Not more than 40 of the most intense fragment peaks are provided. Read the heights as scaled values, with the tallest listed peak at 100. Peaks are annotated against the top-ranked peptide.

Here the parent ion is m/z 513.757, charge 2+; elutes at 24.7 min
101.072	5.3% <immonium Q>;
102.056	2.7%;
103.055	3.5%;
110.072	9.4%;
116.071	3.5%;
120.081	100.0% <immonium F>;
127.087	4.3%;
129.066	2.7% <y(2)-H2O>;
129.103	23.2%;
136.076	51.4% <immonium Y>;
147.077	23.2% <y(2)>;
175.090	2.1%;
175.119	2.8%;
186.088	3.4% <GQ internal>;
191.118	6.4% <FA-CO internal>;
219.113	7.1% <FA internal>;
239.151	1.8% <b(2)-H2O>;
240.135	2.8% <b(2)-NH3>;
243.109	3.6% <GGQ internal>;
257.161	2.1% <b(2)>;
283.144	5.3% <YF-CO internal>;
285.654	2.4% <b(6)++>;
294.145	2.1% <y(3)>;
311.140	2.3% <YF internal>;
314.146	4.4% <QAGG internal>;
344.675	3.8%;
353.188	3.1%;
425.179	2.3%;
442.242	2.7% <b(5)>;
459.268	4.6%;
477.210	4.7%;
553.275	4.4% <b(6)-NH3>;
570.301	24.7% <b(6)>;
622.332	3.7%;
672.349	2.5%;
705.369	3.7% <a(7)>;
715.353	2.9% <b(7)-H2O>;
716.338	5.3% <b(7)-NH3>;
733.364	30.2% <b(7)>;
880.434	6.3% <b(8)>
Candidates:
- KQAGGQYFAG 99%
Elemental formula: C46H67N13O14; Calculated mass: 1025.4930 Da; Matched intensity: 80%; Order not shown by the fragments: K1-Q2, A3-G5, A9-G10

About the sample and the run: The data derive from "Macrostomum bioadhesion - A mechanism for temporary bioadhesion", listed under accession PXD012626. The material is from Macrostomum lignano. Conditions of this sample: strain: DV1; material: tail tissue; extract: deglycosylated. Protease for the digest: Lys-N. Acquired on Q Exactive with HCD.